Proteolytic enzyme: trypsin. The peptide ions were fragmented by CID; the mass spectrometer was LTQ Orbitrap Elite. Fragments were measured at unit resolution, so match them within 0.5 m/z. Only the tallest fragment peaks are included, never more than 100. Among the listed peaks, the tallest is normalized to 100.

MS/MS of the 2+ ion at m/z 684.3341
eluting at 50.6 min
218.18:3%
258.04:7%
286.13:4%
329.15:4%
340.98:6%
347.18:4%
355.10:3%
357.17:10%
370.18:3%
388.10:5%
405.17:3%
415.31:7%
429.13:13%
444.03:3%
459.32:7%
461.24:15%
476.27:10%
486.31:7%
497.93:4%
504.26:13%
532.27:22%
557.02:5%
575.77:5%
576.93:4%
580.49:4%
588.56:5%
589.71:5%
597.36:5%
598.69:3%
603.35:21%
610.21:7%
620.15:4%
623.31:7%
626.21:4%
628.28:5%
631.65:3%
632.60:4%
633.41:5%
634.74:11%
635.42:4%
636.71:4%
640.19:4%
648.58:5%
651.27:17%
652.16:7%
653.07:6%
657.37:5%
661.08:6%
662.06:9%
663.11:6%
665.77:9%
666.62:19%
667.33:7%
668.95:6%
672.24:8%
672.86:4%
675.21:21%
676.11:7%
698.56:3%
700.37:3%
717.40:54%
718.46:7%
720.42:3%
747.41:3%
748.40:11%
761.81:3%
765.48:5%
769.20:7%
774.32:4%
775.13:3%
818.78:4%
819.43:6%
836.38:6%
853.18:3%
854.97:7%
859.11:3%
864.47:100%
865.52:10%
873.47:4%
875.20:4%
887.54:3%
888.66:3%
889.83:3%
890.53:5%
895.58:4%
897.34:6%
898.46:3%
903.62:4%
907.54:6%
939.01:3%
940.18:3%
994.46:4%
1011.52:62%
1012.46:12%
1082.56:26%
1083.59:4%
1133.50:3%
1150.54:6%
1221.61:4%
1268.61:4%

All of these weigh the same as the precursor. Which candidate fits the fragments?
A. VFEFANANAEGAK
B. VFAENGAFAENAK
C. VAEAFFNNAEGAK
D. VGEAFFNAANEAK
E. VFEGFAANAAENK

Candidate D, VGEAFFNAANEAK. Matched ions (b and y): 8 for A, 9 for B, 7 for C, 20 for D and 10 for E.

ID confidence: high, 99%
Fragment annotation: 864.47: y8 | 1011.52: y9 | 717.40: y7 | 1082.56: y10 | 532.27: y5 | 603.35: y6 | 675.21: parent-H2O 2+ | 651.27: b6 | 461.24: y4 | 504.26: b5 | 1012.46: y9 isotope | 748.40: b7-NH3 | 634.74: y12 2+ | 865.52: y8 isotope | 357.17: b4 | 476.27: a5 | 718.46: y7 isotope | 652.16: b6 isotope | 486.31: b5-H2O | 836.38: b8 | 819.43: b8-NH3 | 907.54: b9 | 1150.54: b11 | 633.41: b6-H2O | 765.48: b7 | 347.18: y3 | 1083.59: y10 isotope | 286.13: b3 | 1221.61: b12 | 1268.61: y12 | 994.46: y9-NH3 | 700.37: y7-NH3 | 747.41: b7-H2O | 1133.50: b11-NH3 | 218.18: y2